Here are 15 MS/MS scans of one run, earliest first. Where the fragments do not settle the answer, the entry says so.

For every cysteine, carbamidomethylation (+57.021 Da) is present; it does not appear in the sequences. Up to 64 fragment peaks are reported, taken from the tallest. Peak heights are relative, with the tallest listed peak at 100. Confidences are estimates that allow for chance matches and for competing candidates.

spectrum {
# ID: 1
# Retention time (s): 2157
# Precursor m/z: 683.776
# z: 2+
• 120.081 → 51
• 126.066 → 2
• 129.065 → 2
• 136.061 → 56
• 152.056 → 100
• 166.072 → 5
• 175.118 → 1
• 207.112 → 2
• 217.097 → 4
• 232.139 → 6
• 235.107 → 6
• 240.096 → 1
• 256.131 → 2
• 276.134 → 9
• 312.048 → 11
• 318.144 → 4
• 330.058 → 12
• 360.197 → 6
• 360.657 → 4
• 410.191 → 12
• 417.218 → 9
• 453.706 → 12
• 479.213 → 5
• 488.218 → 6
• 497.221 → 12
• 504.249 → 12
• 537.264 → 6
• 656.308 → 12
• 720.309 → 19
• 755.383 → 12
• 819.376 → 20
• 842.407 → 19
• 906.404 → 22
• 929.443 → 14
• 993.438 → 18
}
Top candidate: GAFSSVS(ph)M(ox)SGGAGR
Confidence: high
Modified residues: phosphorylation on S7 and oxidation on M8
Molecular formula: C51H84N17O23PS
Calculated mass: 1365.5384 Da
Protein match: Keratin, type II cytoskeletal 4 (KRT4, P19013)
Order taken from the database: G1-A2, S4-M8, G11-A12
Marked peaks: y1 = 175.118 | y2 = 232.139 | y4 = 360.197 | y5 = 417.218 | y6 = 504.249 | b2 = 129.065 | b3 = 276.134 | y8-H3PO4 = 720.309 | y8-H3PO4 2+ = 360.657 | y9-H3PO4 = 819.376 | y9-H3PO4 2+ = 410.191 | y10-H3PO4 = 906.404 | y10-H3PO4 2+ = 453.706 | y11-H3PO4 = 993.438 | y11-H3PO4 2+ = 497.221 | int FS-CO = 207.112 | int FS-H2O = 217.097 | int FS = 235.107 | immonium F = 120.081

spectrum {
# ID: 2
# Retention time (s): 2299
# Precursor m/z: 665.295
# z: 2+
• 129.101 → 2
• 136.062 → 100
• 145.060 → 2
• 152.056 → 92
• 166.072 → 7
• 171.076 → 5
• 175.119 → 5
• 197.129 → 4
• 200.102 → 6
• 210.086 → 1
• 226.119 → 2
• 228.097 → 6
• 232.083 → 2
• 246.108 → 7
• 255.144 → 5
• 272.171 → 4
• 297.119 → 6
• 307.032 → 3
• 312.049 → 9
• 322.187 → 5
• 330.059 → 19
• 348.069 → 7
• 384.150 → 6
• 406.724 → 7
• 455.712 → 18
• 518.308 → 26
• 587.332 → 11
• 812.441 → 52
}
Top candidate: SGTSSPQS(ph)PVFR
Confidence: high
Modified residues: phosphorylation on S8
Molecular formula: C53H85N16O22P
Calculated mass: 1328.5762 Da
Protein match: Actin filament-associated protein 1 (AFAP1, Q8N556)
Order taken from the database: S1-G2, P6-S8, P9-V10
Marked peaks: y1 = 175.119 | y2 = 322.187 | y4 = 518.308 | y7 2+ = 455.712 | b2 = 145.060 | b3 = 246.108 | y5-H3PO4 = 587.332 | y7-H3PO4 = 812.441 | y7-H3PO4 2+ = 406.724 | b3-H2O = 228.097

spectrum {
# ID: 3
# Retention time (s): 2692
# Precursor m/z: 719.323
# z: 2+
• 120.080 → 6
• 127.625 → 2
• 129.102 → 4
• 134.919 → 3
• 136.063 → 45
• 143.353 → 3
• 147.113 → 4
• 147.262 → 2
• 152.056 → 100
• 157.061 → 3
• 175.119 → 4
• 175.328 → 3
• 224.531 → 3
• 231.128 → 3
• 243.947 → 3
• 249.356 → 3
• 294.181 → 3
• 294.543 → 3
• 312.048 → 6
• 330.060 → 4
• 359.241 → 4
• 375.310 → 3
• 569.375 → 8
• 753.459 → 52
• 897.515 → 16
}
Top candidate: NSGS(ph)DGSPSPLLAR
Confidence: low
Close rivals: NS(ph)GSDGSPSPLLAR, very low
The doubt is over which residue is modified.
Protein match: Nck-associated protein 5-like (NCKAP5L, Q9HCH0)
Marked peaks (best match): y1 = 175.119 | y3 = 359.241 | y5 = 569.375 | y7 = 753.459 | y9 = 897.515

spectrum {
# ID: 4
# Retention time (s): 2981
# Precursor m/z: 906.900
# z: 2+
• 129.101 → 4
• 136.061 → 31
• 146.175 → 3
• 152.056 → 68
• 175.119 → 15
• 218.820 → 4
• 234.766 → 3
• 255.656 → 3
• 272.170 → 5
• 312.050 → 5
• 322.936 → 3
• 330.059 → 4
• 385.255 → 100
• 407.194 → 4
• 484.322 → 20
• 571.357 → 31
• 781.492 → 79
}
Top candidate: SQSSSNCS(ph)NPISVPLR
Confidence: very low
Close rivals: S(ph)QSSSNCSNPISVPLR, very low; SQSSS(ph)NCSNPISVPLR, very low; SQSS(ph)SNCSNPISVPLR, very low
The doubt is over which residue is modified.
Marked peaks (best match): y1 = 175.119 | y3 = 385.255 | y4 = 484.322 | y5 = 571.357 | y7 = 781.492

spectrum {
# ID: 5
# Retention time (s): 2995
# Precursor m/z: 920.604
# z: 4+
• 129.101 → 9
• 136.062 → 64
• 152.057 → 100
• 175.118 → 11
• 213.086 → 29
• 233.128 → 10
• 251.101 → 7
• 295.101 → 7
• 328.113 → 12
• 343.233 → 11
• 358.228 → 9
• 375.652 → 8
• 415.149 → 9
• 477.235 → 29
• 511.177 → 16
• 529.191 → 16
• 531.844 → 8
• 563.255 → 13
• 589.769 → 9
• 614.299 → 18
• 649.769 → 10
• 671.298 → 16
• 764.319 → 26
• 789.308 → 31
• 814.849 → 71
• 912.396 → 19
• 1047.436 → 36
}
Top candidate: DPDSNPYS(ph)LLDNTES(ph)DQTADTDASESHHSTNR
Confidence: very low
Close rivals: DPDSNPYSLLDNT(ph)ES(ph)DQTADTDASESHHSTNR, very low; DPDSNPY(ph)SLLDNTES(ph)DQTADTDASESHHSTNR, very low; DPDSNPYS(ph)LLDNT(ph)ESDQTADTDASESHHSTNR, very low
The doubt is over which residue is modified.
Marked peaks (best match): y1 = 175.118 | y4 = 477.235 | y5 = 614.299 | y10 2+ = 563.255 | y12 2+ = 671.298 | y14 2+ = 764.319 | y15 2+ = 814.849 | b2 = 213.086 | b3 = 328.113 | b4 = 415.149 | b5 = 529.191 | b7 = 789.308 | b5-H2O = 511.177

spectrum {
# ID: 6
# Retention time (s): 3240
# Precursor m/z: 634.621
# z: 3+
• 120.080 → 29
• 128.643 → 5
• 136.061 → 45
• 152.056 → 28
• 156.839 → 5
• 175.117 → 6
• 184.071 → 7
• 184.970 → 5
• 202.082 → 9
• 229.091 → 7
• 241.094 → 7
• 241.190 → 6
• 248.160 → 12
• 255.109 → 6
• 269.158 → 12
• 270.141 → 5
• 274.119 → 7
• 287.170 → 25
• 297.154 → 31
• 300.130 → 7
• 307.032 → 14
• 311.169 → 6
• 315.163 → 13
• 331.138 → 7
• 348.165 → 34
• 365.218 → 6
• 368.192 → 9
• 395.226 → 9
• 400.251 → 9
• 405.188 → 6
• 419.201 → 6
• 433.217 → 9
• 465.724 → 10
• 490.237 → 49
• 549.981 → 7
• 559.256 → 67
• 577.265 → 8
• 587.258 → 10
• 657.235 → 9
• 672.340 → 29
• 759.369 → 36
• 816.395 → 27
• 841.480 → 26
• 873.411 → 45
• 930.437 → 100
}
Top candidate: GGSLLAGGGGFGGGSLS(ph)GGGGSR
Confidence: high
Modified residues: phosphorylation on S17
Molecular formula: C74H121N26O31P
Calculated mass: 1900.8429 Da
Protein match: Keratin, type I cytoskeletal 15 (KRT15, P19012)
Order taken from the database: G1-S3, L5-L16, G19-S22
Marked peaks: y1 = 175.117 | y5 = 433.217 | y6 = 490.237 | y7 = 657.235 | b3 = 202.082 | b4 = 315.163 | y7-H3PO4 = 559.256 | y8-H3PO4 = 672.340 | y9-H3PO4 = 759.369 | y10-H3PO4 = 816.395 | y11-H3PO4 = 873.411 | y12-H3PO4 = 930.437 | y12-H3PO4 2+ = 465.724 | b3-H2O = 184.071 | b4-H2O = 297.154 | a4 = 287.170 | int GGGG = 229.091 | immonium F = 120.080

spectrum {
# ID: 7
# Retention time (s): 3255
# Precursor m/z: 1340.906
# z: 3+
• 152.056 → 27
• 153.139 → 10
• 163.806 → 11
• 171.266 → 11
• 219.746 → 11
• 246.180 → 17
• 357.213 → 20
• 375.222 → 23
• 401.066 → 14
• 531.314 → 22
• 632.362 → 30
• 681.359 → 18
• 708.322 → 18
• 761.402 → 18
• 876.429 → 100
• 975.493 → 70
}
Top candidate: VQGEAVSNIQENTQT(ph)PTVQEES(ph)EEEEVDETGVEVK
Confidence: very low
Close rivals: VQGEAVS(ph)NIQENTQT(ph)PTVQEESEEEEVDETGVEVK, very low; VQGEAVSNIQENT(ph)QT(ph)PTVQEESEEEEVDETGVEVK, very low; VQGEAVSNIQENTQT(ph)PT(ph)VQEESEEEEVDETGVEVK, very low
The doubt is over which residue is modified.
Marked peaks (best match): y2 = 246.180 | y3 = 375.222 | y5 = 531.314 | y6 = 632.362 | y7 = 761.402 | y8 = 876.429 | y9 = 975.493 | y3-H2O = 357.213

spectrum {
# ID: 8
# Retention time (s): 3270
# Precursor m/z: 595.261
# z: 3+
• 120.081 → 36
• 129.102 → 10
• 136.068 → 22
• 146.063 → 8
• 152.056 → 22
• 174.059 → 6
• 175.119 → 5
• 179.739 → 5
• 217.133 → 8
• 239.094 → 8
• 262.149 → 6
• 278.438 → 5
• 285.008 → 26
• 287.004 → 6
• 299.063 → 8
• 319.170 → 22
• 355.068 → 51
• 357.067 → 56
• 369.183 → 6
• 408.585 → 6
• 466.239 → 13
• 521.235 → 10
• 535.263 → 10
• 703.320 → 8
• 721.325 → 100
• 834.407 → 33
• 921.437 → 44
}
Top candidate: YKDNPFSLGES(ph)FGSR
Confidence: high
Modified residues: phosphorylation on S11
Molecular formula: C76H111N20O28P
Calculated mass: 1782.7614 Da
Protein match: ADP-ribosylation factor GTPase-activating protein 2 (ARFGAP2, Q8N6H7)
Order taken from the database: Y1-N4, P5-S11
Marked peaks: y1 = 175.119 | y2 = 262.149 | y3 = 319.170 | y4 = 466.239 | b4 = 521.235 | y5-H3PO4 = 535.263 | y7-H3PO4 = 721.325 | y8-H3PO4 = 834.407 | y9-H3PO4 = 921.437 | immonium F = 120.081

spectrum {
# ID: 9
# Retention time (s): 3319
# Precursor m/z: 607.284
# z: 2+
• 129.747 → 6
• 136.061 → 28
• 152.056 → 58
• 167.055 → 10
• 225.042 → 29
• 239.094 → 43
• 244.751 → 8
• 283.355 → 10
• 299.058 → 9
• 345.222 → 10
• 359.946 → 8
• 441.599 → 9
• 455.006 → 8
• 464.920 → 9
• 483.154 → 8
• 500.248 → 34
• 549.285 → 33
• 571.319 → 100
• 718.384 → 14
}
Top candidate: QSIS(ph)FPEGLR
Confidence: medium
Close rivals: QS(ph)ISFPEGLR, very low
The doubt is over which residue is modified.
Protein match: FERM, ARHGEF and pleckstrin domain-containing protein 2 (FARP2, O94887)
Marked peaks (best match): y3 = 345.222 | y5 = 571.319 | y6 = 718.384

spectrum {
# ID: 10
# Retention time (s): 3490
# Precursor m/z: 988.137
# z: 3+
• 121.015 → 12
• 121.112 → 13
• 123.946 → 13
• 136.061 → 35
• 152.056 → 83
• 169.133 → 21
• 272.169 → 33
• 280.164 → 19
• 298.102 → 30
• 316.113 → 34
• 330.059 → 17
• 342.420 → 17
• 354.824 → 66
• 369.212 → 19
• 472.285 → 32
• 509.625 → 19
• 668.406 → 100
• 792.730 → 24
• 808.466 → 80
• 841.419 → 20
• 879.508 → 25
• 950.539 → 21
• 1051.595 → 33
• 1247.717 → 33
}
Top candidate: EADLPMTAASHSSAFTPVTAAAS(ph)PVSLPR
Confidence: fairly high
Modified residues: phosphorylation on S23
Molecular formula: C125H201N34O45PS
Calculated mass: 2961.3943 Da
Protein match: DDB1- and CUL4-associated factor 1 (DCAF1, Q9Y4B6)
Order taken from the database: E1-D3, L4-S23, P24-V25, S26-L27, P28-R29
Marked peaks: y2 = 272.169 | y4 = 472.285 | y6 = 668.406 | b3 = 316.113 | y7-H3PO4 2+ = 369.212 | y8-H3PO4 = 808.466 | y9-H3PO4 = 879.508 | y10-H3PO4 = 950.539 | y11-H3PO4 = 1051.595 | y13-H3PO4 = 1247.717 | b3-H2O = 298.102

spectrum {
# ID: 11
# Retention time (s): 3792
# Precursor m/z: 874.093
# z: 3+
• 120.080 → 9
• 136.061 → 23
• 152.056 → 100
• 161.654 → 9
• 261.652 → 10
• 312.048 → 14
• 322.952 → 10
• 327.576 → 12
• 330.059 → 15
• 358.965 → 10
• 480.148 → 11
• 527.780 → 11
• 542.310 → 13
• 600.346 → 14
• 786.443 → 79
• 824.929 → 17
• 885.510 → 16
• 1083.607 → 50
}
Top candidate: S(ph)PFSAVGESNLPSPSPTVSVNPLTR
Confidence: very low
Close rivals: SPFSAVGESNLPS(ph)PSPTVSVNPLTR, very low; SPFSAVGESNLPSPS(ph)PTVSVNPLTR, very low
The doubt is over which residue is modified.
Marked peaks (best match): y5 = 600.346 | y7 = 786.443 | y8 = 885.510 | y10 = 1083.607 | y10 2+ = 542.310 | immonium F = 120.080

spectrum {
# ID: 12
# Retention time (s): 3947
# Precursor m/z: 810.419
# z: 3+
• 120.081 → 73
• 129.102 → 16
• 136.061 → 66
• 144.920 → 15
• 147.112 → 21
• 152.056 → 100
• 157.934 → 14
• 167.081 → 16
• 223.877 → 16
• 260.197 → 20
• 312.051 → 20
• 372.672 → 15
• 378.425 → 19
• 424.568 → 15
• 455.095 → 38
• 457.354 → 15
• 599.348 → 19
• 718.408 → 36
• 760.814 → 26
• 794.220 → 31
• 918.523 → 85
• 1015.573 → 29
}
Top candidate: KPAFNLSAFGTLS(ph)PSLGNSSILK
Confidence: low
Close rivals: KPAFNLS(ph)AFGTLSPSLGNSSILK, very low; KPAFNLSAFGT(ph)LSPSLGNSSILK, very low
The doubt is over which residue is modified.
Protein match: Nuclear pore complex protein Nup153 (NUP153, P49790)
Marked peaks (best match): y1 = 147.112 | y2 = 260.197 | y7 = 718.408 | y9 = 918.523 | y10 = 1015.573 | y1-H2O = 129.102 | y12-H3PO4 2+ = 599.348 | immonium F = 120.081

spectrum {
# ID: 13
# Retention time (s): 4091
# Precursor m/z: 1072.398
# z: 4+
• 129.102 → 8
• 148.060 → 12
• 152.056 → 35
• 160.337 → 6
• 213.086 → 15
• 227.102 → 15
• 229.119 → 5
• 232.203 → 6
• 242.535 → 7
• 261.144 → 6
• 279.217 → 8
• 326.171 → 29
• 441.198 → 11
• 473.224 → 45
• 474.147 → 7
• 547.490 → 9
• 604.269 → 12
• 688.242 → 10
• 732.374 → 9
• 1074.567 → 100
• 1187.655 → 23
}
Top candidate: FSEMMNNMGGDEDVDLPEVDGADDDSQDS(ph)DDEKMPDLE
Confidence: very low
Close rivals: FSEMMNNMGGDEDVDLPEVDGADDDS(ph)QDSDDEKMPDLE, very low; FS(ph)EMMNNMGGDEDVDLPEVDGADDDSQDSDDEKMPDLE, very low
The doubt is over which residue is modified.
Marked peaks (best match): y1 = 148.060 | y2 = 261.144 | y4 = 473.224 | y5 = 604.269 | int DLP = 326.171 | int PEVD = 441.198

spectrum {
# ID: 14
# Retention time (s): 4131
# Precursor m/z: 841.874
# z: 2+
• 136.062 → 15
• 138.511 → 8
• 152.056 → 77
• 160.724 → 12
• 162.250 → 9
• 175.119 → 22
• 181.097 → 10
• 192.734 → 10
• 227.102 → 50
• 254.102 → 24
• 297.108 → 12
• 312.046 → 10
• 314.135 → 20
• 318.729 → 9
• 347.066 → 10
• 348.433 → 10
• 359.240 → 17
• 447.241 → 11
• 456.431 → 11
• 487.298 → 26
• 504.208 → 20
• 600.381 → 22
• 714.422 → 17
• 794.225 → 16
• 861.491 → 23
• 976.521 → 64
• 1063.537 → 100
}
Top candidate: (pyro)-QTT(ph)PESDFNLQALR
Confidence: low
Close rivals: (pyro)-QTTPES(ph)DFNLQALR, very low; (pyro)-QT(ph)TPESDFNLQALR, very low
The doubt is over which residue is modified.
Protein match: HAUS augmin-like complex subunit 6 (HAUS6, Q7Z4H7)
Marked peaks (best match): y1 = 175.119 | y3 = 359.240 | y4 = 487.298 | y5 = 600.381 | y6 = 714.422 | y7 = 861.491 | y8 = 976.521 | int PE = 227.102 | int PES = 314.135

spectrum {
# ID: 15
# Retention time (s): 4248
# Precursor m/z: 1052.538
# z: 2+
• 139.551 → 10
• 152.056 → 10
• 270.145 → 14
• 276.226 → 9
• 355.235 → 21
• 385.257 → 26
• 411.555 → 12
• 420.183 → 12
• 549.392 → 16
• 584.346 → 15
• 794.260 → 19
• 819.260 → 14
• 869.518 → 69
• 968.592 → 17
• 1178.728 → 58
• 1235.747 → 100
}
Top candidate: SIS(ph)LGDSEGPIVATLAQPLR
Confidence: low
Close rivals: S(ph)ISLGDSEGPIVATLAQPLR, very low; SISLGDS(ph)EGPIVATLAQPLR, very low
The doubt is over which residue is modified.
Protein match: WD repeat-containing protein 62 (WDR62, O43379)
Marked peaks (best match): y3 = 385.257 | y5 = 584.346 | y8 = 869.518 | y9 = 968.592 | y11 = 1178.728 | y12 = 1235.747 | b3-H3PO4 = 270.145

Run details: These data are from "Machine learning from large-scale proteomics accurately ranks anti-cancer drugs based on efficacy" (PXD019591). Species of origin: Homo sapiens. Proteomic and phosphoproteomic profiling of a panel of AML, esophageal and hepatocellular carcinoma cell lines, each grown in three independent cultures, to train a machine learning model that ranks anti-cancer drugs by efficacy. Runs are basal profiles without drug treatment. Recorded for this sample: material: cancer cell line. Cleavage enzyme: trypsin. For these measurements the instrument was Q Exactive Plus.